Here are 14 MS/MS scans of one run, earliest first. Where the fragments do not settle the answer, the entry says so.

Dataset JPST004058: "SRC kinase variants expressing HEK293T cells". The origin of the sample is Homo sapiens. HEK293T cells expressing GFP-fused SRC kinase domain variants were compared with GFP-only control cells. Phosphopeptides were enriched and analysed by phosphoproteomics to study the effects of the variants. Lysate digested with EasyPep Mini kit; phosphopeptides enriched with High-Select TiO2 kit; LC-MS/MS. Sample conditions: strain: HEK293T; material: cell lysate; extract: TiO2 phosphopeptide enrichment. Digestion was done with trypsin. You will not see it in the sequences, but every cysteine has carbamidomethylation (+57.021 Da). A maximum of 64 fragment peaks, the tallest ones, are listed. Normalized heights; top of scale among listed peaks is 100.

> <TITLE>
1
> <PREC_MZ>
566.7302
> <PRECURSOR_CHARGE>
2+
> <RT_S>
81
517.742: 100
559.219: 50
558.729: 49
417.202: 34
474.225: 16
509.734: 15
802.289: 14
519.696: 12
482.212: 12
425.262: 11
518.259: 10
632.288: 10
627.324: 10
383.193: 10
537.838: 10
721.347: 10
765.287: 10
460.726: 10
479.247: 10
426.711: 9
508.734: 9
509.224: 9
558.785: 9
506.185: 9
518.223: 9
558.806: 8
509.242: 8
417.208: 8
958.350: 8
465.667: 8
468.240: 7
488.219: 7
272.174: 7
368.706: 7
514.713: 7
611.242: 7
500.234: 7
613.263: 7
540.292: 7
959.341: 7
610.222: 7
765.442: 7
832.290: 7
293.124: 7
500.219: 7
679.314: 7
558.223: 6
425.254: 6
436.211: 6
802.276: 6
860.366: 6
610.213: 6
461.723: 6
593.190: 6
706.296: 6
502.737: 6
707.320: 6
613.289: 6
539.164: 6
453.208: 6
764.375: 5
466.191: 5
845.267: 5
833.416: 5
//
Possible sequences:
* SNS[Phospho]HSDHIR, probability 99%
Share of listed intensity explained: 32% | Measured neutral mass: 1131.446 Da
Peaks accounted for:
  417.20 y7-H3PO4++
  425.26 y3
  453.21 SDHI internal
  466.19 y7++
  474.23 y8-H3PO4++
  517.74 parent-H3PO4++
  540.29 y4
  558.22 parent-NH3++
  610.22 b6-H3PO4
  627.32 y5
  764.38 y6
  833.42 y7-H3PO4
  845.27 b7
  860.37 b8-H3PO4
  958.35 b8

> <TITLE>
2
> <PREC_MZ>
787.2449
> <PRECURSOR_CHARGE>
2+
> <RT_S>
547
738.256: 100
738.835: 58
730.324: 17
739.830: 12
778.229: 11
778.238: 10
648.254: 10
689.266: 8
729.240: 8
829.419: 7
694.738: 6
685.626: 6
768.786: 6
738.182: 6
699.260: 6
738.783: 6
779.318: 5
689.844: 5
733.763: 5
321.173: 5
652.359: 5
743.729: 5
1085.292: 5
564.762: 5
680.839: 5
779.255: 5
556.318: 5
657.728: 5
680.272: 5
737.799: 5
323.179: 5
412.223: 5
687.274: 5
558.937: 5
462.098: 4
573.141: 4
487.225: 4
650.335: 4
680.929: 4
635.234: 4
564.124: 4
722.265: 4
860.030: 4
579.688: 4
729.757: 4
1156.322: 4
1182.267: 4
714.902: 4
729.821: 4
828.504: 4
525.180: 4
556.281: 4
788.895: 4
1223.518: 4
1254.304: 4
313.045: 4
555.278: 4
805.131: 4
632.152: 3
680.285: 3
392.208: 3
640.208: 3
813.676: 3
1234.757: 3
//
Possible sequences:
* SHDS[Phospho]DDS[Phospho]DYASSK, probability 35%
* SHDS[Phospho]DDSDY[Phospho]ASSK, probability 15%
* S[Phospho]HDSDDS[Phospho]DYASSK, probability 15%
* S[Phospho]HDS[Phospho]DDSDYASSK, probability 10%
* another sequence or form, probability 25%
Localization is not certain.
Measured neutral mass: 1572.475 Da
Peaks accounted for (best match):
  321.17 y3
  392.21 y4
  525.18 y9-H2O++
  555.28 y5
  694.74 y12-H3PO4++
  738.26 parent-H3PO4++
  743.73 y12++
  778.24 parent-H2O++
  1182.27 b9

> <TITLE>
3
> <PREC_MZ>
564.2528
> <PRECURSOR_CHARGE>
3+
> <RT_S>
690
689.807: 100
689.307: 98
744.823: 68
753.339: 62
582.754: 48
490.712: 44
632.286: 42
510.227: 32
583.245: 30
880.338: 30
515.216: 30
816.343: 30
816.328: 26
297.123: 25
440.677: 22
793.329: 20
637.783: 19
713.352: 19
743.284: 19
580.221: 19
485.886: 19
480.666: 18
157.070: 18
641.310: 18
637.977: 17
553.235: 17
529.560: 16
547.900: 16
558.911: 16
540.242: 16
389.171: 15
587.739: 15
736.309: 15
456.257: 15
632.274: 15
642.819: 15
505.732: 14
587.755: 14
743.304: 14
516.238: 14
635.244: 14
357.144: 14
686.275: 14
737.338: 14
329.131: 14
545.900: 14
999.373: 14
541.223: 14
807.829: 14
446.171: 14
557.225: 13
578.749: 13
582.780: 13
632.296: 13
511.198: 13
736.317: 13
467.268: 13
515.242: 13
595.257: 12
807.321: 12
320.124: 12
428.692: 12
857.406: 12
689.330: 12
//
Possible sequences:
* ANQNVNAVHSHY[Phospho]TR, probability 99%
Share of listed intensity explained: 41% | Measured neutral mass: 1689.737 Da
Peaks accounted for:
  297.12 b3-NH3
  320.12 y4-NH3++
  440.68 y6++
  510.23 b5-NH3
  582.75 y9++
  632.29 y10++
  641.31 b6
  689.31 y11++
  689.81 y11++ isotope
  743.28 y5
  744.82 y12-NH3++
  753.34 y12++
  880.34 y6

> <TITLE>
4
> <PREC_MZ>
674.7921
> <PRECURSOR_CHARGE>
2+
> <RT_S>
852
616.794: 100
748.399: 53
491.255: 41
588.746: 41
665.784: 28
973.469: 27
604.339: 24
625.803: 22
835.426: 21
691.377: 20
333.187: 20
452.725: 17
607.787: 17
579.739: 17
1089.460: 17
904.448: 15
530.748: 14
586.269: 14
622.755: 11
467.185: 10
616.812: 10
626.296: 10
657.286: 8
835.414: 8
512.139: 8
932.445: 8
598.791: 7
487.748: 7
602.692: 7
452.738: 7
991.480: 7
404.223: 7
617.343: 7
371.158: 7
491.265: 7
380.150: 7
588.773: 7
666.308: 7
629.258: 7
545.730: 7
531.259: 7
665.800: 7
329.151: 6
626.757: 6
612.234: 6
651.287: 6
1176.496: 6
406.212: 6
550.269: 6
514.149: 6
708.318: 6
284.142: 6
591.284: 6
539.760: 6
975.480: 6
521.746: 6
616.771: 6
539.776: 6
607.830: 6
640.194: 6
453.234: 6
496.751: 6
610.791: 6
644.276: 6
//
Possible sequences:
* ATSSS[Phospho]SGSLSATGR, probability 85%
* ATSS[Phospho]SSGSLSATGR, probability 10%
Localization is not certain.
Share of listed intensity explained: 46% | Measured neutral mass: 1347.570 Da
Peaks accounted for (best match):
  329.15 b4-H2O
  333.19 y3
  404.22 y4
  452.73 y10-H3PO4++
  491.26 y5
  514.15 b5
  539.76 y12-H3PO4++
  579.74 y12-H2O++
  588.75 y12++
  604.34 y6
  625.80 parent-H3PO4++
  640.19 b7-H2O
  665.78 parent-H2O++
  691.38 y7
  748.40 y8
  835.43 y9
  904.45 y10-H3PO4
  991.48 y11-H3PO4
  1089.46 y11
  1176.50 y12

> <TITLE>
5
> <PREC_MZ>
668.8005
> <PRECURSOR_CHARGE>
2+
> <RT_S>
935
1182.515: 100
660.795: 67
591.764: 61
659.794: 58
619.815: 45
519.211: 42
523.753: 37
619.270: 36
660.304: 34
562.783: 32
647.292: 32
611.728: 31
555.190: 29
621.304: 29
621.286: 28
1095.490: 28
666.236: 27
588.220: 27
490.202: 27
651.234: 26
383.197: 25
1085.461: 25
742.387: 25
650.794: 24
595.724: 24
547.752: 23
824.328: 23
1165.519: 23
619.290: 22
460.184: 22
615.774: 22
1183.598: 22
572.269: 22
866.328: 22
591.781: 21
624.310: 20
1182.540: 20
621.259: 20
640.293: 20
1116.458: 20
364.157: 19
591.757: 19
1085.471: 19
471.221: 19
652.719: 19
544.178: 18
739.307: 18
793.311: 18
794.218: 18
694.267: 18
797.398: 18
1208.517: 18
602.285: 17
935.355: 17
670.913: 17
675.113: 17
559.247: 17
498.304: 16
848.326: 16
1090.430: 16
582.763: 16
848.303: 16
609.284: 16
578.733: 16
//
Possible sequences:
* GPPTY[Phospho]NEHITK, probability 90%
Share of listed intensity explained: 20% | Measured neutral mass: 1335.586 Da
Peaks accounted for:
  498.30 y4
  582.76 y9-H2O++
  591.76 y9++
  619.82 parent-H3PO4++
  640.29 y10++
  659.79 parent-H2O++
  1085.47 y8
  1182.52 y9

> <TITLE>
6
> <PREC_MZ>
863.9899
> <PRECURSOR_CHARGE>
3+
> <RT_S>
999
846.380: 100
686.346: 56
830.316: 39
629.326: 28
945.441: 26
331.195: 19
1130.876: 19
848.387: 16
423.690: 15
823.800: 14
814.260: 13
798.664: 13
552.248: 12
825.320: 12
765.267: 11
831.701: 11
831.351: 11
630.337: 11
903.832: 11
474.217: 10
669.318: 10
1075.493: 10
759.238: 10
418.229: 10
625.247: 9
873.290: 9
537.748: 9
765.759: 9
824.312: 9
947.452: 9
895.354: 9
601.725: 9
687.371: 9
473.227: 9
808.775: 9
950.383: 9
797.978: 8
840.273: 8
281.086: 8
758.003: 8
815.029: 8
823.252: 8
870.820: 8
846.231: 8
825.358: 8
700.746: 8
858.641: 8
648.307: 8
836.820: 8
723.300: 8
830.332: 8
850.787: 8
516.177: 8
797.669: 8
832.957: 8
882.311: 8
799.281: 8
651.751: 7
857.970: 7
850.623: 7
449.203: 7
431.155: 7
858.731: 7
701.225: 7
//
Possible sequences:
* HT[Phospho]PNTS[Phospho]DNEGSDTEVCGPNSPSK, probability 20%
* HT[Phospho]PNTSDNEGS[Phospho]DTEVCGPNSPSK, probability 15%
* HTPNTS[Phospho]DNEGS[Phospho]DTEVCGPNSPSK, probability 15%
* HT[Phospho]PNT[Phospho]SDNEGSDTEVCGPNSPSK, probability 10%
* another sequence or form, probability 40%
Localization is not certain.
Measured neutral mass: 2588.948 Da
Peaks accounted for (best match):
  331.20 y3
  418.23 y4
  423.69 y8++
  473.23 y9++
  537.75 y10++
  629.33 y6
  669.32 y7-NH3
  686.35 y7
  814.26 b14-H2O++
  823.25 b14++
  823.80 b15-H3PO4++
  846.38 y8
  857.97 parent-H2O+++
  903.83 b16-H3PO4++
  945.44 y9

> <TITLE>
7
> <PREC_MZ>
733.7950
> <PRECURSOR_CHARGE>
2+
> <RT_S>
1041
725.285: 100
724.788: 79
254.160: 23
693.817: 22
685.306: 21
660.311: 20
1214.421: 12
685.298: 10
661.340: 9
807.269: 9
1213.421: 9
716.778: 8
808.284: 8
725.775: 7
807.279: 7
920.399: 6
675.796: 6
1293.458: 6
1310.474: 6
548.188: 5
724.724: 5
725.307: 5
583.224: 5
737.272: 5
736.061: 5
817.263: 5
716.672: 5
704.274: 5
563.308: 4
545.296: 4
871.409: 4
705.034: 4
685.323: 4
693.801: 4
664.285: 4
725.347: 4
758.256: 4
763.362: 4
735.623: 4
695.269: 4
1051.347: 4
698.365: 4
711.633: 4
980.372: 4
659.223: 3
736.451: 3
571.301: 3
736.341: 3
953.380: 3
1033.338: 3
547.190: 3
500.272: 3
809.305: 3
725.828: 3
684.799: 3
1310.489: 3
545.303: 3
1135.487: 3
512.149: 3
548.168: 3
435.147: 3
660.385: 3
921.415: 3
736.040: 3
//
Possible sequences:
* RPYQDMEY[Phospho]ER, probability 90%
Share of listed intensity explained: 51% | Measured neutral mass: 1465.575 Da
Peaks accounted for:
  254.16 b2
  547.19 y3
  660.31 b5
  684.80 parent-H3PO4++
  724.79 parent-H2O++
  725.29 parent-NH3++
  807.28 y5
  920.40 b7
  1033.34 y7-NH3
  1213.42 y8
  1214.42 y8 isotope
  1293.46 y9-NH3
  1310.47 y9

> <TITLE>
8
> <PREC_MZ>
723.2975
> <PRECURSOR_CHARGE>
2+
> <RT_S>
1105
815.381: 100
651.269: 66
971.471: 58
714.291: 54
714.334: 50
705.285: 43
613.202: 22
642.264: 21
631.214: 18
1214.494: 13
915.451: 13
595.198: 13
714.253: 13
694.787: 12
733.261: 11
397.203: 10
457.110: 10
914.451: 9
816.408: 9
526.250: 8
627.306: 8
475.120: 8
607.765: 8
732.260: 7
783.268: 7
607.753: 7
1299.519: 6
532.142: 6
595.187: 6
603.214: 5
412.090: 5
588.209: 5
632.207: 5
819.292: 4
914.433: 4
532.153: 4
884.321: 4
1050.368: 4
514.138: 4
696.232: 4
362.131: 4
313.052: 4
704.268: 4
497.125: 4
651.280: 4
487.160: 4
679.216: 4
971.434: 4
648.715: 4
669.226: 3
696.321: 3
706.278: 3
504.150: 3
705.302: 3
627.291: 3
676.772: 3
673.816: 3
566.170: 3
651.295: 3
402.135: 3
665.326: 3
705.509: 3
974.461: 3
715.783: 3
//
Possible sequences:
* GSSY[Phospho]GVTSTESYK, probability 99%
Share of listed intensity explained: 71% | Measured neutral mass: 1444.580 Da
Peaks accounted for:
  397.20 y3
  457.11 b4-H2O
  475.12 b4
  487.16 SY[Phospho]GV internal
  504.15 a5
  514.14 b5-H2O
  526.25 y4
  532.14 b5
  603.21 a6
  607.75 y10++
  613.20 b6-H2O
  627.31 y5
  631.21 b6
  642.26 y11-H2O++
  651.27 y11++
  694.79 y12++
  696.32 y6-H2O
  704.27 a7
  714.25 b7-H2O
  714.29 parent-H2O++
  714.33 y6
  732.26 b7
  815.38 y7
  819.29 b8
  914.45 y8
  971.47 y9
  1214.49 y10

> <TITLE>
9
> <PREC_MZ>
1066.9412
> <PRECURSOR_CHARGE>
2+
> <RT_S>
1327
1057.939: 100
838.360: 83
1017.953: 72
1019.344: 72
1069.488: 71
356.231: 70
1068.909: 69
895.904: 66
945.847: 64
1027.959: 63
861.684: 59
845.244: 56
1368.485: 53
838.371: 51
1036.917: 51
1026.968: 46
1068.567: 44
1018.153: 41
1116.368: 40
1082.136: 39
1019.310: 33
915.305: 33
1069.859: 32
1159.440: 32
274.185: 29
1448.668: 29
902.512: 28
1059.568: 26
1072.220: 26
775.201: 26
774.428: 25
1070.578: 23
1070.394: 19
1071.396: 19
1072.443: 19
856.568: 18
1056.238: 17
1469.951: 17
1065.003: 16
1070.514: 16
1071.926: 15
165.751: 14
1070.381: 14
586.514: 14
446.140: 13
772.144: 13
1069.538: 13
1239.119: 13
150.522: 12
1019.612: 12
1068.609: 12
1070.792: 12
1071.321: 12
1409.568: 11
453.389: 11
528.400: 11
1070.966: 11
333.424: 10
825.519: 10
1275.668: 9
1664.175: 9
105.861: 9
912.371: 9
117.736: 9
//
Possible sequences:
* Y[Phospho]TISQEAY[Phospho]DQRQDTVR, probability 40%
* Y[Phospho]TISQEAYDQRQDT[Phospho]VR, probability 15%
* Y[Phospho]TIS[Phospho]QEAYDQRQDTVR, probability 10%
* YT[Phospho]ISQEAYDQRQDT[Phospho]VR, probability 10%
* another sequence or form, probability 25%
Localization is not certain.
Measured neutral mass: 2131.868 Da
Peaks accounted for (best match):
  274.19 y2
  774.43 y6
  838.36 y13++
  1017.95 parent-H3PO4++
  1057.94 parent-H2O++
  1116.37 b8

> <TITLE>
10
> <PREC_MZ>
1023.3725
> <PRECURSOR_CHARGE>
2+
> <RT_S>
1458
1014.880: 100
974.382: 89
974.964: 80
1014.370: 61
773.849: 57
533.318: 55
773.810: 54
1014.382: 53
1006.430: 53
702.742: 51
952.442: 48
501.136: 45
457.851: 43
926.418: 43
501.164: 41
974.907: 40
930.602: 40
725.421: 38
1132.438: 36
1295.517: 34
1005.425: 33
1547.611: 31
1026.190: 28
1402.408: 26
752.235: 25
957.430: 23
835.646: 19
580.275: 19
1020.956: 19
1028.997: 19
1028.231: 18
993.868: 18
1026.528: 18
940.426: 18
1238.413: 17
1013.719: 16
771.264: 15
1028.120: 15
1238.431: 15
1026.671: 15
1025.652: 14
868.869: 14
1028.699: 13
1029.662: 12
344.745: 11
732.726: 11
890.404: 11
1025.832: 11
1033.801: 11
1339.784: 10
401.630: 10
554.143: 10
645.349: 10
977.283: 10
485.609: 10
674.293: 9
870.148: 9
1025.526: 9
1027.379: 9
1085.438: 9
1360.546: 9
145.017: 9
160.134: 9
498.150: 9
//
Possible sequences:
* AY[Phospho]ADSYYY[Phospho]EDGGMKPR, probability 85%
* another sequence or form, probability 15%
Share of listed intensity explained: 22% | Measured neutral mass: 2044.730 Da
Peaks accounted for:
  501.14 b4
  645.35 y6
  974.38 parent-H3PO4++
  1014.37 parent-H2O++
  1014.88 parent-H2O++ isotope
  1132.44 y9
  1295.52 y10

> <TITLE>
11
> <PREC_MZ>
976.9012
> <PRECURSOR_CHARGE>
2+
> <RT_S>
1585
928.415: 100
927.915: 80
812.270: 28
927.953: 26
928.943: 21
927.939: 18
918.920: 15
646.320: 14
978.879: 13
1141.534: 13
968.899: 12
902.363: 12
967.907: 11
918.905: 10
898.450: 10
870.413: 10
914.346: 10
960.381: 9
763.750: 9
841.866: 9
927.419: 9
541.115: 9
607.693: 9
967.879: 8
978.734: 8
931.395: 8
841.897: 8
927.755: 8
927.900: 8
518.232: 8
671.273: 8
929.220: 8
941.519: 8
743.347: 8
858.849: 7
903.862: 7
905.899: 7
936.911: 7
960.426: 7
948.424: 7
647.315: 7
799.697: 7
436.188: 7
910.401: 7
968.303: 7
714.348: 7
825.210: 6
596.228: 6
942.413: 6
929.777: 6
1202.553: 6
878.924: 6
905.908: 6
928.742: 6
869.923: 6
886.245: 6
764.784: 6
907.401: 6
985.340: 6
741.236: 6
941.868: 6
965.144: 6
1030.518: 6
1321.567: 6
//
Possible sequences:
* ATS[Phospho]EEDVSIKS[Phospho]PICEK, probability 75%
* AT[Phospho]SEEDVSIKS[Phospho]PICEK, probability 10%
* another sequence or form, probability 15%
Localization is not certain.
Measured neutral mass: 1951.788 Da
Peaks accounted for (best match):
  436.19 y3
  541.12 S[Phospho]EED internal
  646.32 y5
  812.27 b7
  841.87 y14-H3PO4++
  903.86 b15++
  927.92 parent-H3PO4++
  928.42 parent-H3PO4++ isotope
  967.91 parent-H2O++
  1141.53 y9

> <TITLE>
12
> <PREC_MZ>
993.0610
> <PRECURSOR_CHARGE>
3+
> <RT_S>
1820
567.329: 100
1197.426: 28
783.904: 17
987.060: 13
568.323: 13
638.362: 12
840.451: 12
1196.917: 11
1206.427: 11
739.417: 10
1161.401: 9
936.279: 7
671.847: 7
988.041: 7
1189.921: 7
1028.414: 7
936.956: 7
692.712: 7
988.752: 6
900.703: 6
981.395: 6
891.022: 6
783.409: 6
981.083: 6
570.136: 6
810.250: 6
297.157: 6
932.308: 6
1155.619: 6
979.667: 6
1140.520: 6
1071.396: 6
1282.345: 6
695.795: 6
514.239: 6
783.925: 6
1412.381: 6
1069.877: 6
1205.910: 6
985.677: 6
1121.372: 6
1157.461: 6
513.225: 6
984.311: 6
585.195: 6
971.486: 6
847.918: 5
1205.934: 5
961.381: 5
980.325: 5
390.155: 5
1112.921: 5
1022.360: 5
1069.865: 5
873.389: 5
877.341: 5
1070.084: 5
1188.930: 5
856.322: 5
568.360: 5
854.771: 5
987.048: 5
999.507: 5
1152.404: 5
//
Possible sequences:
* MCY[Phospho]QCESEDEPQADGSGLTTAPPTPR, probability 60%
* another sequence or form, probability 40%
Measured neutral mass: 2976.161 Da
Peaks accounted for:
  297.16 PQA internal
  567.33 y5
  638.36 y6
  739.42 y7
  783.41 y16++
  840.45 y8
  847.92 y17++
  987.06 parent-H2O+++
  1412.38 b10

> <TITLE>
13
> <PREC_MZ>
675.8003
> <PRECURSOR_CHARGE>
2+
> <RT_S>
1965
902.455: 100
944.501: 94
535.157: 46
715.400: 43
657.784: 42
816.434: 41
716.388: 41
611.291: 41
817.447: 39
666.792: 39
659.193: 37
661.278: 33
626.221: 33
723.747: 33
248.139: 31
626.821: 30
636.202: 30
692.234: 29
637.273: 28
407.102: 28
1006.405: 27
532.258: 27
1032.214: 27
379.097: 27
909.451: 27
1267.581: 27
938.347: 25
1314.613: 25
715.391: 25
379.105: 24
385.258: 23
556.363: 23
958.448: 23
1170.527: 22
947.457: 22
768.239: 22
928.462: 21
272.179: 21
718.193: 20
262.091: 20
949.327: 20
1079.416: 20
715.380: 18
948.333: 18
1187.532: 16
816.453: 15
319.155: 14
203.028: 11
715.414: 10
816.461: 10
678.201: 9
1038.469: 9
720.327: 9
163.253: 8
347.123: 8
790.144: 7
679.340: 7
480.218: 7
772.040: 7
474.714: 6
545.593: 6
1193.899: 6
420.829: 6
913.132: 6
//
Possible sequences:
* YY[Phospho]QTCGLLPR, probability 75%
* Y[Phospho]YQTCGLLPR, probability 20%
Localization is not certain.
Measured neutral mass: 1349.586 Da
Peaks accounted for (best match):
  379.11 a2
  385.26 y3
  407.10 b2
  535.16 b3
  626.82 parent-H3PO4++
  636.20 b4
  666.79 parent-H2O++
  715.39 y6
  816.43 y7
  944.50 y8
  948.33 b7-H2O
  949.33 b7-NH3
  1079.42 b8
  1187.53 y9

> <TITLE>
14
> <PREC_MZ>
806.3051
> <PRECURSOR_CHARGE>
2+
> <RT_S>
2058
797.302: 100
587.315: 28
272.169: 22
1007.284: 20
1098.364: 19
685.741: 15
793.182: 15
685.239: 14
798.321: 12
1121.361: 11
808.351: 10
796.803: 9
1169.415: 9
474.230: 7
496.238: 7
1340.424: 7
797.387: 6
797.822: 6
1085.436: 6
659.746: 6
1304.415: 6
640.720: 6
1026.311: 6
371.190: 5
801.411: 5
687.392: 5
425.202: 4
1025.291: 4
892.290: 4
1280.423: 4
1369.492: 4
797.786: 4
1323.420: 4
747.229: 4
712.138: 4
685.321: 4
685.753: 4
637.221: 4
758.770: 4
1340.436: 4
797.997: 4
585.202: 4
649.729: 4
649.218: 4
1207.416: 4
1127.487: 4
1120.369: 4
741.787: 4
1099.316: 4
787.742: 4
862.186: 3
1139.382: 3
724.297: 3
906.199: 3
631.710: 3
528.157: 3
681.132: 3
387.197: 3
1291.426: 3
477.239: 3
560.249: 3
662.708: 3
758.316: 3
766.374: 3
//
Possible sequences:
* KDSS[Phospho]S[Phospho]QTMPVEDK, probability 15%
* KDS[Phospho]SS[Phospho]QTMPVEDK, probability 15%
* KDS[Phospho]S[Phospho]SQTMPVEDK, probability 10%
* KDS[Phospho]SSQT[Phospho]MPVEDK, probability 5%
* another sequence or form, probability 55%
Localization is not certain.
Measured neutral mass: 1610.596 Da
Peaks accounted for (best match):
  474.23 y8++
  587.32 y5
  797.30 parent-H2O++
  797.79 parent-NH3++
  1007.28 b8-H2O
  1025.29 b8